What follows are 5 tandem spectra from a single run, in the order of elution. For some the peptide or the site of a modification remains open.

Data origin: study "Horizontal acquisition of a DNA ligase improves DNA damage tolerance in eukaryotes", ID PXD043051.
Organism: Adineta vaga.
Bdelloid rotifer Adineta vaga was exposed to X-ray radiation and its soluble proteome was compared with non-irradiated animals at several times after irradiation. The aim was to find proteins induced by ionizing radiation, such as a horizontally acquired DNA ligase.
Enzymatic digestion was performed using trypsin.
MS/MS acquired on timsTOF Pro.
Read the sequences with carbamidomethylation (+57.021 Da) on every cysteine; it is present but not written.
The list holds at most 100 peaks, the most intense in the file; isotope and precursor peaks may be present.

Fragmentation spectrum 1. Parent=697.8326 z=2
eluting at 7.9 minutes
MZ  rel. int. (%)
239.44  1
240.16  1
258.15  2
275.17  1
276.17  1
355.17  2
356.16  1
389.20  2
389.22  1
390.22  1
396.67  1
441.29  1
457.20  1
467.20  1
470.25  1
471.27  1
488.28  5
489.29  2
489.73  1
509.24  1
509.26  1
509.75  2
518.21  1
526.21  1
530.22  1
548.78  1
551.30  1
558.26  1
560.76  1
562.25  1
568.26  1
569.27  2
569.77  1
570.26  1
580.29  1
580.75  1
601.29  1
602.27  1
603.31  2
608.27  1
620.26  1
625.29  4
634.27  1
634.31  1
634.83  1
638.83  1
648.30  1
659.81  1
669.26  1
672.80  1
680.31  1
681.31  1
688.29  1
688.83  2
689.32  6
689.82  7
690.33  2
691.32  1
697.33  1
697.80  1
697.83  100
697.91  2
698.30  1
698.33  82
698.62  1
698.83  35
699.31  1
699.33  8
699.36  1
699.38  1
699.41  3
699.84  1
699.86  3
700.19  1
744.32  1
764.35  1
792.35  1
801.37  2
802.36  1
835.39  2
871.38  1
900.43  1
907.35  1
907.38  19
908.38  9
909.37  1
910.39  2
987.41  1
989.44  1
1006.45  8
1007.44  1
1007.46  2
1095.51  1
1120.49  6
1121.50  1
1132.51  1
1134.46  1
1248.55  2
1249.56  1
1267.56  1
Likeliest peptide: VYDREEDVNQK
Confidence: 0.98
Precursor error: +2.3 ppm
Intensity explained: 79%
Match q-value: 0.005
Matched peaks: y2-NH3+ at 258.15, y2+ at 275.17, y3+ at 389.22, b6++ at 396.67, int. DVNQ at 457.20, y4+ at 488.28, y4+ isotope at 489.29, y8++ at 509.26, y9-NH3++ at 558.26, b9++ at 560.76, y5+ at 603.31, y10++ at 648.30, parent-H2O++ at 688.83, parent-NH3++ at 689.32, parent-NH3++ isotope at 689.82, parent++ at 697.83, parent++ isotope at 698.33, parent++ 2nd isotope at 698.83, parent++ 3rd isotope at 699.33, b6+ at 792.35, b7+ at 907.38, b7+ isotope at 908.38, b8-NH3+ at 989.44, b8+ at 1006.45, b8+ isotope at 1007.46, b9+ at 1120.49, b9+ isotope at 1121.50, y9+ at 1132.51, b10+ at 1248.55, b10+ isotope at 1249.56

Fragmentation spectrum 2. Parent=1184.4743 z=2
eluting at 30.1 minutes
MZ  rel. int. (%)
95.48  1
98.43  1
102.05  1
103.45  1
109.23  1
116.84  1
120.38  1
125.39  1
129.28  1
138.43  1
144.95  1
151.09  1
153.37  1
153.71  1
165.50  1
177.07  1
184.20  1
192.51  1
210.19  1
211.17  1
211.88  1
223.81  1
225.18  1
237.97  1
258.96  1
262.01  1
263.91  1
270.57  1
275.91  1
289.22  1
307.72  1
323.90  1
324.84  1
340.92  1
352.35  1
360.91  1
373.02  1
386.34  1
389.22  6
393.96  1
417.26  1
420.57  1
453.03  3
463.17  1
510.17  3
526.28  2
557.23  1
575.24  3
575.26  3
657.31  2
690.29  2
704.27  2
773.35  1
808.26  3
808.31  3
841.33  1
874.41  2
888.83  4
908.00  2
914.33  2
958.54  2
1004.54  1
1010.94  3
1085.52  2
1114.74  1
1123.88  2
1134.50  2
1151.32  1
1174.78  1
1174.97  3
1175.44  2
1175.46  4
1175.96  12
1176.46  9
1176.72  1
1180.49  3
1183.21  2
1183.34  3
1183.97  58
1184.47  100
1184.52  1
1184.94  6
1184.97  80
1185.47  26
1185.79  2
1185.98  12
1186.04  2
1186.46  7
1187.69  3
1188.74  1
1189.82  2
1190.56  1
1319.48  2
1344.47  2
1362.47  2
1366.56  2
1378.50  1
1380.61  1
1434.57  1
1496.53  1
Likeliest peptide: unassigned

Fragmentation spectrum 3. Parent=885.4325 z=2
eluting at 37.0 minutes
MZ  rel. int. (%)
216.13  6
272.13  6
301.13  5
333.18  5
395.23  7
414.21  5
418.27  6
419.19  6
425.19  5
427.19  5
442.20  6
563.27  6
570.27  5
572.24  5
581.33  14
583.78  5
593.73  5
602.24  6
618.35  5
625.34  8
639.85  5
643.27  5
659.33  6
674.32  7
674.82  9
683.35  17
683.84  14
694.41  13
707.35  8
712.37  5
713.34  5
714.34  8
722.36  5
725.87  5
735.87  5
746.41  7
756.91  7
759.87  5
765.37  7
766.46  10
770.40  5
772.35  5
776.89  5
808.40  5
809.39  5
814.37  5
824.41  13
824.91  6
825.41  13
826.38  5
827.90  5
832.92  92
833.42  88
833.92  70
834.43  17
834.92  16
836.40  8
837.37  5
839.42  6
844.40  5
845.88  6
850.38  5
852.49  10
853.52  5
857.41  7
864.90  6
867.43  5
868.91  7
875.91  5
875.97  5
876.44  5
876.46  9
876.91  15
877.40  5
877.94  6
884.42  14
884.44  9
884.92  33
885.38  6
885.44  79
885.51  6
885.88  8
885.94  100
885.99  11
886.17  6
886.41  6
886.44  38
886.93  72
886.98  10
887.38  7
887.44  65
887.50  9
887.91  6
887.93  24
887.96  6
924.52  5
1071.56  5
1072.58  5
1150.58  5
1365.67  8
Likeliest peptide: unidentified

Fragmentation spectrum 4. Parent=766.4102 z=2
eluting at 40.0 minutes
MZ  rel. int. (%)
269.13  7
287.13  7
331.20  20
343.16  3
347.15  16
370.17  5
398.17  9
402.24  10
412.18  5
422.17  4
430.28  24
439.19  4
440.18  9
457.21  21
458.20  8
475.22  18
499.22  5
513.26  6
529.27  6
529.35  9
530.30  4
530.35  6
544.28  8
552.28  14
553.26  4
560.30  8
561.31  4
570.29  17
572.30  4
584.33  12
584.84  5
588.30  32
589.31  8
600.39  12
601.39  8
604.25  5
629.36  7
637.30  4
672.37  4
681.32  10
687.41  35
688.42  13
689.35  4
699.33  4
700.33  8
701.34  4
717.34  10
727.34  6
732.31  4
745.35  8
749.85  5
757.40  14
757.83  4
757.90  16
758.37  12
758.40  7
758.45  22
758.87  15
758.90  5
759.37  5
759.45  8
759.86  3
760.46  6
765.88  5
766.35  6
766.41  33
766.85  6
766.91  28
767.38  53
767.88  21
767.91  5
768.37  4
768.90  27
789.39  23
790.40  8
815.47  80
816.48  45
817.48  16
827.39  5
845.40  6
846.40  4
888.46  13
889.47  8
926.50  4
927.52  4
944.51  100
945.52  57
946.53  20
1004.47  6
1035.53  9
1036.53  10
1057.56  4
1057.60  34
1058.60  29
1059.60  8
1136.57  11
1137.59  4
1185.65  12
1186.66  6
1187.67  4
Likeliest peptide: [-17.0265]-QYISIEEEIIRR
Confidence: 0.50
Next best: none of these (0.50)
Matched peaks: b3-H2O+ at 370.17, b4-H2O+ at 457.21, b4+ at 475.22, b5-H2O+ at 570.29, b5+ at 588.30, y10++ at 629.36, a6+ at 689.35, b6-H2O+ at 699.33, b6-NH3+ at 700.33, b6+ at 717.34, parent-H2O++ at 757.40, parent-NH3++ at 757.90, parent-NH3++ isotope at 758.40, parent-NH3++ 2nd isotope at 758.90, parent++ at 766.41, parent++ isotope at 766.91, y6+ at 815.47, y6+ isotope at 816.48, y6+ 2nd isotope at 817.48, y7-H2O+ at 926.50, y7+ at 944.51, y7+ isotope at 945.52, y7+ 2nd isotope at 946.53, y8+ at 1057.60, y8+ isotope at 1058.60, y8+ 2nd isotope at 1059.60
Looks chimeric with: GPNETFVCVQAPSK/2 at m/z 767.37, with b3+ at 269.13, b4+ at 398.17, y4+ at 402.24, b5+ at 499.22, y5+ at 530.30, b7+ at 745.35, y7+ at 789.39, y8+ at 888.46, y9+ at 1035.53, y10+ at 1136.57

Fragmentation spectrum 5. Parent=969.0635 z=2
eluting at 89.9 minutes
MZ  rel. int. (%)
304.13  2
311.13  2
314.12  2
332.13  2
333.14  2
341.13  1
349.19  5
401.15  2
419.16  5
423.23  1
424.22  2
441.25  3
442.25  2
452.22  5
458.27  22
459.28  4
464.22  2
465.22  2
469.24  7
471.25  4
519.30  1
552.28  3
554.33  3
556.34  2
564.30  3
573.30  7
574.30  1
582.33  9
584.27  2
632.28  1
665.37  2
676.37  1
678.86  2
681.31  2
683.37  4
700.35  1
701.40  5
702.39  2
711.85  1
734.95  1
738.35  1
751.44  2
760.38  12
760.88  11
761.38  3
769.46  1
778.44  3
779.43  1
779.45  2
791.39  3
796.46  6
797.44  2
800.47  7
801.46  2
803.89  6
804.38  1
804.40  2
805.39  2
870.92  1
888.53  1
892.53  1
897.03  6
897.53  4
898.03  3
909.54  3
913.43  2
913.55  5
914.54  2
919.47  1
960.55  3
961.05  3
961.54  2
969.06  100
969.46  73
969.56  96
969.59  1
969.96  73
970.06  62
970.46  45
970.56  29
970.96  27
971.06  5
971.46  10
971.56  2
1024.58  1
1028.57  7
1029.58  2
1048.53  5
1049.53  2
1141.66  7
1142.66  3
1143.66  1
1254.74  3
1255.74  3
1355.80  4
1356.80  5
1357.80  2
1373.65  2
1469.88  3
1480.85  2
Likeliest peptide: not identified